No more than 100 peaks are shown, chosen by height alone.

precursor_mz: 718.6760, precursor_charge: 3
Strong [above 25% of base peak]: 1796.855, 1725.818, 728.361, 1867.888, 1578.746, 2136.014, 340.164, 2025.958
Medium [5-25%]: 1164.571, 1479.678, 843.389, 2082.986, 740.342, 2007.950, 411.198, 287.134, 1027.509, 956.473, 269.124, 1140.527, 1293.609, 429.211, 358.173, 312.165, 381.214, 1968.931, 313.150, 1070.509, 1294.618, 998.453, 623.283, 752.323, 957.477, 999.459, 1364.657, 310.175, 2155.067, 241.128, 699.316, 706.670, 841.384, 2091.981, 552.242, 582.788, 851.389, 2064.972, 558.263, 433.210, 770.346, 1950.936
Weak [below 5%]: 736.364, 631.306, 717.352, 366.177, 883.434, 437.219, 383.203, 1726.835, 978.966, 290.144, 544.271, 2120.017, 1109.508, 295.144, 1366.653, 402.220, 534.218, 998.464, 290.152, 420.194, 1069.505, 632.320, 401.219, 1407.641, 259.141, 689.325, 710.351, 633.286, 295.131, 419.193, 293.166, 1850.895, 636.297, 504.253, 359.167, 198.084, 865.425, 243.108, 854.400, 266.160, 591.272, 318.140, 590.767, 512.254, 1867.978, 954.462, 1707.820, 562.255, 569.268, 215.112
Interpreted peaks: 310.18 [y2 +YK]; 381.21 [y3 +A]; 544.27 [y4 +Y]; 631.31 [y5 +S]; 728.36 [y6 +P]; 843.39 [y7 +D]; 956.47 [y8 +L]; 1027.51 [y9 +A]; 1164.57 [y10 +H]; 582.79 [y10 2+]; 1293.61 [y11 +E]; 1364.66 [y12 +A]; 1479.68 [y13 +D]; 740.34 [y13 2+]; 1578.75 [y14 +V]; 1725.82 [y15 +F]; 1796.86 [y16 +A]; 1867.89 [y17 +A]; 1968.93 [y18 +T]; 2025.96 [y19 +G]; 2082.99 [y20 +G]; 287.13 [b4]; 358.17 [b5 +A]; 429.21 [b6 +A]; 710.35 [y6-H2O]; 1707.82 [y15-H2O]; 854.40 [y15-H2O 2+]; 1950.94 [y18-H2O]; 2007.95 [y19-H2O]; 2064.97 [y20-H2O]; 269.12 [b4-H2O]; 340.16 [b5-H2O]; 411.20 [b6-H2O]; 558.26 [b7-H2O]; 1109.51 [b12-H2O]; 590.77 [b13-H2O 2+]; 259.14 [a4]; 290.15 [AAF internal]; 419.19 [PSYA internal]; 433.21 [AFVD internal]; 591.27 [b13-H2O 2+ iso1]; 957.48 [y8 iso1]; 1294.62 [y11 iso1]; 1726.84 [y15 iso1]
Ranked matches:
  AGGTAAFVDAEHALDPSYAYK 99%
Modified residues: none
Chemical formula: C97H140N24O32
Calculated monoisotopic mass: 2153.0065 Da
Error: -0.2 ppm
Share of listed intensity explained: 73%
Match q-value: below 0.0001
Protein: Protein RecA (recA, B8H3I7)
Measured neutral mass: 2153.006 Da
Residues the ladder does not order: Y20-K21

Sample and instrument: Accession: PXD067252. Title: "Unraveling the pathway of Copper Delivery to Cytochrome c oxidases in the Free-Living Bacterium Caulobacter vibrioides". Species: Caulobacter vibrioides NA1000. Conditions of this sample: strain: NA1000; material: whole cells. Proteolytic enzyme: trypsin. Tandem mass spectra were obtained on timsTOF Pro.